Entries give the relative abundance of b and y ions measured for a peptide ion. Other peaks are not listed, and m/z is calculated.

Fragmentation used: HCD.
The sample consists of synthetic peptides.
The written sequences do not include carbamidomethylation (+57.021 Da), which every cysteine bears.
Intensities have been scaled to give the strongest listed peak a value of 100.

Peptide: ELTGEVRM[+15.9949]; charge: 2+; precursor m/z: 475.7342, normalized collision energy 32
166.053 72 y1
243.134 21 b2
322.154 23 y2
354.671 11 y6^2
421.223 51 y3
550.265 37 y4
607.287 100 y5
708.334 91 y6
785.415 8 b7

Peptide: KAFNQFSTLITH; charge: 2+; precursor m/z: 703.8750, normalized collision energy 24
156.077 100 y1
200.139 9 b2
257.124 84 y2
347.208 5 b3
370.208 16 y3
483.293 6 y4
589.309 5 b5
626.340 9 b11^2
736.378 8 b6
818.441 14 y7
823.410 5 b7
924.457 6 b8
946.499 5 y8
1037.542 18 b9
1060.542 9 y9
1150.625 41 b10
1207.611 11 y10
1251.673 29 b11
1278.648 9 y11

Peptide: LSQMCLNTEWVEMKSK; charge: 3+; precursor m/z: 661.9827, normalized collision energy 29
147.113 74 y1
201.123 77 b2
234.145 53 y2
329.182 30 b3
362.240 38 y3
454.239 24 y7^2
493.280 38 y4
569.284 22 y9^2
622.323 96 y5
626.306 37 y10^2
682.848 46 y11^2
721.391 89 y6
762.863 78 y12^2
828.383 94 y13^2
892.412 35 y14^2
907.471 100 y7
935.928 72 y15^2
1036.513 37 y8
1137.561 36 y9
1251.604 42 y10
1364.688 24 y11

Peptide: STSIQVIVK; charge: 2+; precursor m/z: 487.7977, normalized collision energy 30
147.113 19 y1
189.087 37 b2
246.181 15 y2
276.119 2 b3
350.242 3 y6^2
359.265 14 y3
444.282 2 y8^2
458.334 15 y4
586.392 43 y5
699.476 25 y6
786.508 100 y7
887.556 2 y8

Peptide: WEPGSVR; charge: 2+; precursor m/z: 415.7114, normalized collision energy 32
175.119 9 y1
258.150 16 y5^2
274.187 2 y2
316.129 4 b2
361.219 3 y3
418.241 15 y4
515.294 100 y5
644.336 6 y6

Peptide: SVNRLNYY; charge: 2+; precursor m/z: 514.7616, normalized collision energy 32
182.081 41 y1
187.108 17 b2
342.693 5 b6^2
345.145 17 y2
424.225 3 b7^2
457.252 22 b4
570.336 16 b5
684.379 100 b6
728.373 6 y5
842.416 79 y6
847.442 29 b7
941.484 2 y7

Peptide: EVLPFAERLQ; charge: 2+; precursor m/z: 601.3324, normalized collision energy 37
229.118 13 b2
260.160 4 y2
430.735 5 y7^2
487.277 32 y8^2
545.304 3 y4
616.341 8 y5
763.410 8 y6
860.462 11 y7
973.547 100 y8

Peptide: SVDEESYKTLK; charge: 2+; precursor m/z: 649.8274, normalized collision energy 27
147.113 15 y1
187.108 31 b2
260.197 4 y2
302.135 18 b3
361.245 7 y3
431.177 6 b4
489.340 5 y4
499.264 6 y8^2
556.777 52 y9^2
606.311 6 y10^2
652.403 7 y5
739.435 29 y6
868.477 25 y7
997.520 21 y8
1039.458 8 b9
1112.547 100 y9
1152.542 11 b10

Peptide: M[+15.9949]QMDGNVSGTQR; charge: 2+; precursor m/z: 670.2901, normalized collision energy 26
175.119 7 y1
276.101 83 b2
303.178 8 y2
404.225 7 y3
407.142 41 b3
461.247 31 y4
522.169 22 b4
532.743 2 y10^2
548.279 87 y5
579.190 3 b5
596.772 4 y11^2
647.347 30 y6
693.233 6 b6
761.390 13 y7
792.302 17 b7
818.411 49 y8
879.333 3 b8
933.438 93 y9
1064.479 100 y10
1192.537 6 y11

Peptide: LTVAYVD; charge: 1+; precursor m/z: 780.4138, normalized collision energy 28
215.139 11 b2
233.113 25 y2
314.207 26 b3
385.245 100 b4
396.177 30 y3
467.214 21 y4
548.308 100 b5
566.282 12 y5
647.376 49 b6
667.330 1 y6

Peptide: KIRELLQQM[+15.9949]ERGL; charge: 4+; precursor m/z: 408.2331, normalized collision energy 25
132.102 14 y1
189.123 7 y2
294.524 5 b7^3
311.155 8 y5^2
320.711 7 b5^2
337.210 3 b8^3
345.224 27 y3
377.253 56 b6^2
386.222 7 b9^3
441.282 86 b7^2
474.267 100 y4
481.270 7 b11^3
500.277 19 b12^3
501.277 5 y12^3
505.311 51 b8^2
578.829 3 b9^2
621.302 41 y5
749.361 5 y6
753.498 3 b6

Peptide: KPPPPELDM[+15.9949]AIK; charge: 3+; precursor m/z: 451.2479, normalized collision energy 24
147.113 16 y1
210.634 9 b4^2
226.155 66 b2
259.160 30 b5^2
260.197 5 y2
297.152 4 y5^2
323.208 48 b3
323.682 17 b6^2
331.234 4 y3
353.694 30 y6^2
380.224 6 b7^2
420.261 100 b4
437.737 1 b8^2
466.742 12 y8^2
478.269 14 y4
511.255 4 b9^2
515.268 22 y9^2
546.773 7 b10^2
563.794 38 y10^2
593.296 82 y5
603.315 4 b11^2
612.321 5 y11^2
646.356 72 b6
706.380 98 y6
759.440 3 b7
835.423 25 y7
874.467 1 b8
932.476 15 y8
1092.539 4 b10

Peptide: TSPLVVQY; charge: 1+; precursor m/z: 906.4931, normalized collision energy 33
182.081 3 y1
189.087 5 b2
286.140 13 b3
310.140 25 y2
399.224 100 b4
409.208 16 y3
498.292 80 b5
508.277 2 y4
597.361 20 b6
718.413 32 y6

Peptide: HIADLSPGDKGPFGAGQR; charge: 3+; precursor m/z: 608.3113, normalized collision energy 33
175.119 10 y1
251.150 68 b2
322.187 6 b3
360.199 7 y3
366.693 13 y7^2
395.204 3 y8^2
431.236 5 y4
437.214 26 b4
459.251 17 y9^2
488.258 27 y5
516.765 4 y10^2
545.275 3 y11^2
546.278 4 b11^2
550.298 14 b5
593.802 96 y12^2
594.804 10 b12^2
635.326 19 y6
637.330 50 b6
693.860 16 y14^2
732.379 55 y7
734.383 3 b7
751.373 9 y15^2
786.892 58 y16^2
789.400 100 y8
791.405 10 b8
843.434 16 y17^2
906.432 11 b9
917.495 17 y9
1032.522 5 y10
1034.526 4 b10
1089.544 10 y11
1186.596 34 y12
1188.601 4 b12
1273.628 6 y13